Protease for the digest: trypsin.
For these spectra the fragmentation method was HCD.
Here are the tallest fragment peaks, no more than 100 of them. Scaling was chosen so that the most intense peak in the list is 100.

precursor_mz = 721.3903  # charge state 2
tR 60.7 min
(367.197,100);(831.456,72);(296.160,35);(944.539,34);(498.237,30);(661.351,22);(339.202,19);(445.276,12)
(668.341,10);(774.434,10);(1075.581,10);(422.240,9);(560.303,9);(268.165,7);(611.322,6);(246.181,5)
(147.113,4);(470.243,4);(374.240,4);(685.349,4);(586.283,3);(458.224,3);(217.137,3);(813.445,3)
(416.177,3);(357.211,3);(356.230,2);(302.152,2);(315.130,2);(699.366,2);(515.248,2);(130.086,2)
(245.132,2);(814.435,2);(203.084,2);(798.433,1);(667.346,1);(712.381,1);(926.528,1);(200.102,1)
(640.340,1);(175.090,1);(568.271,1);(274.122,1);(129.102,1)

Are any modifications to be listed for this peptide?
Yes, it carries cyclisation to pyroglutamate on the N-terminus.

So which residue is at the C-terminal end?
Lysine (K).

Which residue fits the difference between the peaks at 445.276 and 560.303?
Gap: 115.027 | Match: aspartate (D) | Residue mass: 115.027

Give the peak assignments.
129.102 y1-H2O | 130.086 y1-NH3 | 147.113 y1 | 175.090 int. AM-CO | 200.102 int. AQ | 203.084 int. AM | 217.137 int. ML-CO | 245.132 int. ML | 246.181 y2 | 268.165 a3 | 274.122 int. AAM | 296.160 b3 | 302.152 int. MLG | 315.130 int. DAQ | 339.202 a4 | 356.230 y3-H2O | 357.211 y3-NH3 | 367.197 b4 | 374.240 y3 | 416.177 int. TDAQ | 445.276 y4 | 470.243 a5 | 498.237 b5 | 560.303 y5 | 611.322 b6 | 661.351 y6 | 668.341 b7 | 712.381 p-H2O++ | 774.434 y7 | 813.445 y8-H2O | 814.435 y8-NH3 | 831.456 y8 | 926.528 y9-H2O | 944.539 y9 | 1075.581 y10

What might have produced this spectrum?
{"(pyro)-QLAAMLGLTDAQVK": "99%"}

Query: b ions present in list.
b3, b4, b5, b6 and b7.

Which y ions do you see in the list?
y1, y2, y3, y4, y5, y6, y7, y8, y9 and y10.